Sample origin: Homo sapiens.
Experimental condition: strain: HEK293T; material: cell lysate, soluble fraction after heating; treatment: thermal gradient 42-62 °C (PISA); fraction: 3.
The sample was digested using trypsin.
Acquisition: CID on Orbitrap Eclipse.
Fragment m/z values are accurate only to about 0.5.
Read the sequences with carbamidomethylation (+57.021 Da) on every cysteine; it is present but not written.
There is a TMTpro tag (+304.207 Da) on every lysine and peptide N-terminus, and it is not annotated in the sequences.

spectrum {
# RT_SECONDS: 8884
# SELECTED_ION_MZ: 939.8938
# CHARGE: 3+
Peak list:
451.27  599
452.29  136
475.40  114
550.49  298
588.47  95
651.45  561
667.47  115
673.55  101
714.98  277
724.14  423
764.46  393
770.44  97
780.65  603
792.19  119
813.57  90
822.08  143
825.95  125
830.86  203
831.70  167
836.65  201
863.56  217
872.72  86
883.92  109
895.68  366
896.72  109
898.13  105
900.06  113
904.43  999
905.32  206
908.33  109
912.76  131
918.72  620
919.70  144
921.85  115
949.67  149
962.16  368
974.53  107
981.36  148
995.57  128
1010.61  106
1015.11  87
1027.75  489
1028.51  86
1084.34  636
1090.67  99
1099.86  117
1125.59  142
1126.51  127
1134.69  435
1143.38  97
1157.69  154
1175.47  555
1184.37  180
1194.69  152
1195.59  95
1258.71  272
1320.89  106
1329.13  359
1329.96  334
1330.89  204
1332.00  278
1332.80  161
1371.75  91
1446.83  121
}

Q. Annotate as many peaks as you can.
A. y1 +K 451.27, y2 +V 550.49, y3 +T 651.45, y4 +L 764.46, y5 +M 895.68, y6 +D 1010.61, y7 +M(ox) 1157.69, y8 +T 1258.71, y9 +L 1371.75, b2 +VK 836.65, b3 +I 949.67, b3^2 475.40, b5^2 +PE 588.47, b7^2 +GT 667.47, b8 +I 1446.83, b8^2 724.14, b9^2 +L 780.65, b11^2 +TM(ox) 904.43, b12^2 +D 962.16, b13^2 +M 1027.75, b14^2 +L 1084.34, b15^2 +T 1134.69, b16^2 +V 1184.37, b8-H2O^2 714.98, y12^2 or b10-H2O^2 822.08, y1 M+1 452.29, y5 M+1 896.72

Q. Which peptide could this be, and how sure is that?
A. VKIPEGTILTM(ox)DMLTVK (confidence 99%)

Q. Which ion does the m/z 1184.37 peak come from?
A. The ion b16^2 gives the peak at m/z 1184.37; it corresponds to the first 16 residues (VKIPEGTILTMDMLTV), charge 2+.

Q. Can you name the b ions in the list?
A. b2, b3, b5, b7, b8, b9, b11, b12, b13, b14, b15 and b16.

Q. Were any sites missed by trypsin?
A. 1, on the C-terminal side of K2.

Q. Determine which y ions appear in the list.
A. y1, y2, y3, y4, y5, y6, y7, y8 and y9.